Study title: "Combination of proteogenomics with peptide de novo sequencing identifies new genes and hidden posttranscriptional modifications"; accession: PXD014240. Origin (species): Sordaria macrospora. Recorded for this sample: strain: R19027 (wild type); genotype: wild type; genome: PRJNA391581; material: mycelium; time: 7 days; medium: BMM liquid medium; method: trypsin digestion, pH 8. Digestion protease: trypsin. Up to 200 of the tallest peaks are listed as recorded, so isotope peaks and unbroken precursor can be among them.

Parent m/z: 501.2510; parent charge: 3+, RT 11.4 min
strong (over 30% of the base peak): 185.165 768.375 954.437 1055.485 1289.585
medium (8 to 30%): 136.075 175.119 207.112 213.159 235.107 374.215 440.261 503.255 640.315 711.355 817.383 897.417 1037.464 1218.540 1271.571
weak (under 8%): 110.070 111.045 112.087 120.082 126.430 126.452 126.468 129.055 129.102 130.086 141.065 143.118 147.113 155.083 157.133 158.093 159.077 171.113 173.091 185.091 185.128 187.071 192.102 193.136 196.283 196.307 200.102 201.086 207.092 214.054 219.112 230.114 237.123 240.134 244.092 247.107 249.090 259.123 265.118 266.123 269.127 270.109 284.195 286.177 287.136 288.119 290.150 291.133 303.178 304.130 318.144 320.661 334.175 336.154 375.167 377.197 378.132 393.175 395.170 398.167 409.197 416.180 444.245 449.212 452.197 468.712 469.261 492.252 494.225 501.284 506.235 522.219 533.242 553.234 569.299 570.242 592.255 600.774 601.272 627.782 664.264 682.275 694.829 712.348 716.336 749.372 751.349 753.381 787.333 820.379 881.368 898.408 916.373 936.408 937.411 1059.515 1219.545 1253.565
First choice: IVAYTGEGAHQ[Deamidated]AQR (99%)
Molecular formula: C64H100N20O22
Intensity explained: 85%
Bonds covered: 13 of 13
Observed mass: 1500.731 Da
Order not fixed by the main ion series: none
Assignments: immonium H 110.070, immonium R-NH3 112.087, immonium Y 136.075, int(TG-H2O) 141.065, int(VA-CO) 143.118, y1-NH3 158.093, int(TG) 159.077, int(VA) 171.113, int(Q[Deamidated]A-CO) 173.091, y1 175.119, a2 185.165, int(GE) 187.071, int(AQ) 200.102, int(Q[Deamidated]A) 201.086, int(AY-CO) 207.112, b2 213.159, int(AY) 235.107, int(YT-CO) 237.123, int(GEG) 244.092, int(YT-H2O) 247.107, int(YT) 265.118, int(GAH) 266.123, int(TGE-H2O) 270.109, b3 284.195, int(TGE) 288.119, y2 303.178, int(AYT-H2O) 318.144, y5 2+ 320.661, int(VAY) 334.175, int(AYT) 336.154, y3 374.215, int(AYTG) 393.175, int(EGAH) 395.170, y8 2+ 449.212, y9-H2O 2+ 468.712, y4 503.255, y11-H2O 2+ 600.774, y11-H2O 2+ isotope 601.272, y5 640.315, y13 2+ 694.829, y6 711.355, y7-NH3 751.349, y7 768.375, y8 897.417, y9 954.437, y10-H2O 1037.464, y10 1055.485, y11 1218.540, y11 isotope 1219.545, y12-H2O 1271.571, y12 1289.585